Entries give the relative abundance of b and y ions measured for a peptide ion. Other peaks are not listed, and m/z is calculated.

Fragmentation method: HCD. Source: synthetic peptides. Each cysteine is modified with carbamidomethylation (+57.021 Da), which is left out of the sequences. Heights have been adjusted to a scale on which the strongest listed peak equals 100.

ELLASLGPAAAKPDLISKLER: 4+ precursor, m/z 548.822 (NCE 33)
175.119 (16) = y1
243.134 (44) = b2
249.157 (6) = y6^3
316.690 (10) = y5^2
356.218 (7) = b3
417.246 (10) = y3
429.774 (10) = y7^2
503.631 (76) = y14^3
522.638 (90) = y15^3
535.814 (19) = y9^2
560.333 (29) = y16^3
589.344 (23) = y17^3
599.861 (9) = y10^2
613.023 (16) = y18^3
632.373 (30) = y5
635.380 (16) = y11^2
670.898 (23) = y12^2
706.417 (22) = y13^2
754.943 (58) = y14^2
783.454 (100) = y15^2
839.996 (15) = y16^2
883.512 (18) = y17^2
1070.620 (37) = y9

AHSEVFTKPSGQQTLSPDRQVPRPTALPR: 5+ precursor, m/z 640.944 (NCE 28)
175.119 (1) = y1
209.103 (82) = b2
296.135 (9) = b3
386.685 (1) = b7^2
425.178 (7) = b4
430.930 (10) = y11^3
450.732 (1) = b8^2
454.277 (1) = y8^2
499.259 (2) = b9^2
500.248 (1) = b14^3
501.623 (1) = y13^3
524.246 (12) = b5
530.634 (1) = y14^3
567.841 (1) = y10^2
568.329 (2) = y15^3
602.011 (2) = y16^3
635.315 (3) = b12^2
644.697 (5) = y17^3
654.393 (3) = y6
671.315 (10) = b6
687.383 (3) = y18^3
699.344 (1) = b13^2
706.391 (8) = y19^3
735.401 (12) = y20^3
767.752 (100) = y21^3
772.362 (11) = b7
810.451 (5) = y22^3
844.133 (5) = y23^3
893.156 (3) = y24^3
900.457 (4) = b8

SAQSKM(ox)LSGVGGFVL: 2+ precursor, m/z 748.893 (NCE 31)
132.102 (9) = y1
159.076 (25) = b2
231.170 (100) = y2
287.135 (22) = b3
374.167 (15) = b4
378.239 (4) = y3
425.210 (2) = b8^2
453.721 (14) = b9^2
492.282 (6) = y5
502.262 (13) = b5
503.255 (20) = b10^2
531.766 (43) = b11^2
560.277 (74) = b12^2
633.811 (25) = b13^2
648.372 (4) = y7
649.297 (15) = b6
669.858 (3) = y13^2
683.345 (4) = b14^2
735.404 (5) = y8
762.381 (33) = b7
849.413 (22) = b8
906.435 (28) = b9
995.523 (2) = y10
1005.503 (49) = b10
1062.525 (11) = b11
1119.546 (81) = b12
1123.618 (3) = y11
1210.650 (7) = y12
1266.615 (41) = b13

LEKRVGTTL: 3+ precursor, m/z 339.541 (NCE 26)
132.102 (100) = y1
233.150 (10) = y2
243.134 (41) = b2
392.737 (15) = b7^2
443.261 (34) = b8^2
683.420 (14) = b6
784.468 (15) = b7